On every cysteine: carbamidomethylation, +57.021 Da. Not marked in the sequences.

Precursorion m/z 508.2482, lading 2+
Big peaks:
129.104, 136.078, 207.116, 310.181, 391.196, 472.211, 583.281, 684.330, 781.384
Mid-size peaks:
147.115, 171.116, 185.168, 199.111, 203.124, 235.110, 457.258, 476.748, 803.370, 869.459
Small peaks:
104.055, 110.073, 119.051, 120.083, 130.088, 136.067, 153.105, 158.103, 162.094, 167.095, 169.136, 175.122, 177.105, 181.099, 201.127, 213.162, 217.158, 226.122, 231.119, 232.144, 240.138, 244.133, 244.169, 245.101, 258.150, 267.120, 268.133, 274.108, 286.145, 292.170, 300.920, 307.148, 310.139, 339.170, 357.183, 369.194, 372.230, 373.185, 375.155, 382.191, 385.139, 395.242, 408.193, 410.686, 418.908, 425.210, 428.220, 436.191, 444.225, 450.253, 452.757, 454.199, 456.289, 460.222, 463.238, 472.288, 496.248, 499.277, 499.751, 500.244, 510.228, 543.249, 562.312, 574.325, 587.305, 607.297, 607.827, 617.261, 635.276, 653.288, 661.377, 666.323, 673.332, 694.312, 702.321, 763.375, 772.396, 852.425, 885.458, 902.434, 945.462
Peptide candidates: {"YAPTSADYK": "99%"}
Theoretical neutral mass: 1014.4658 Da
Precursor mass error: +15.8 ppm
Bonds covered: 8 of 8
Neutral mass: 1014.482 Da
Peak identities: y1 (147.115) | y2 (310.181) | y3 (425.210) | y4 (496.248) | y5 (583.281) | y6 (684.330) | y7 (781.384) | y7(2+) (391.196) | y8 (852.425) | b2 (235.110) | y1-18 (129.104) | y1-17 (130.088) | y2-18 (292.170) | y6-18 (666.323) | y7-18 (763.375) | y7-18(2+) (382.191) | a2 (207.116) | internal-PT-28 (171.116) | internal-PT-18 (181.099) | internal-PT (199.111) | internal-PTS-18 (268.133) | internal-SAD (274.108) | internal-PTS (286.145) | internal-APTS (357.183) | internal-TSAD (375.155) | internal-PTSAD (472.211) | internal-PTSADY (635.276) | imm(Y) (136.078)

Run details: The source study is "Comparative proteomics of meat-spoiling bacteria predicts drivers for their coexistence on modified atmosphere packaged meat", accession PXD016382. Proteolytic enzyme: trypsin. These are HCD spectra acquired on Q Exactive HF-X.